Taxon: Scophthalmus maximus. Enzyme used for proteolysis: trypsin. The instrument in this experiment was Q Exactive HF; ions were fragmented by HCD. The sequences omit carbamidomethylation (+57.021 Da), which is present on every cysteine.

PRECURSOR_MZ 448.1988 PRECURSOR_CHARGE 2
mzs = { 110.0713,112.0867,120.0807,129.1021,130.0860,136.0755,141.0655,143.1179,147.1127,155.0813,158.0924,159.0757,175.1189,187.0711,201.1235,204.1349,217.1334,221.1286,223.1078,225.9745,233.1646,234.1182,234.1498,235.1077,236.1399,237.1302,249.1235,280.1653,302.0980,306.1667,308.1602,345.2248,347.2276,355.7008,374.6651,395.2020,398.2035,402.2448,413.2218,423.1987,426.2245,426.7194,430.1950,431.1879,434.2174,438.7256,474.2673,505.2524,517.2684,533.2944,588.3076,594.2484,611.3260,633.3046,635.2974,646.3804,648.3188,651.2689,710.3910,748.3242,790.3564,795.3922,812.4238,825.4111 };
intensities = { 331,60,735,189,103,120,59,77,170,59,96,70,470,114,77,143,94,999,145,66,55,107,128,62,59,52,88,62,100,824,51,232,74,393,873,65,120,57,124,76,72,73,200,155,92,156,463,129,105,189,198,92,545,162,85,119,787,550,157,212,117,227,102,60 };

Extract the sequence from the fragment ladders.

A neutral mass of 894.383 Da follows from the precursor at m/z 448.1988 with charge 2+.

Starting from water plus a proton (19.018), the y series reads from the C-terminus:
y1 175.1189: +156.1011 = R
y? 434.2174: +259.0985 = possibly C(+57.02) + V, or M + Q (order not shown)
y? 594.2484: +160.0310 = C(+57.02)
y? 651.2689: +57.0205 = G
y? 748.3242: +97.0553 = P
The last y ion falls 147.07 short of MH+, which corresponds to F

What the steps support is FPGC[259.0985]R; they leave the rest open.

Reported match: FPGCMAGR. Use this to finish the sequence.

MAG accounts for the 259.0985 gap (calc. 259.099).
Total: 894.384 Da calculated, 894.383 Da from the precursor.

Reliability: 0.99
Assigned peaks: 374.6651 y7++, 120.0807 imm(F), 651.2689 y6, 175.1189 y1, 748.3242 y7, 158.0924 y1-NH3, 217.1334 a2, 434.2174 y4, 594.2484 y5, 112.0867 imm(R-NH3)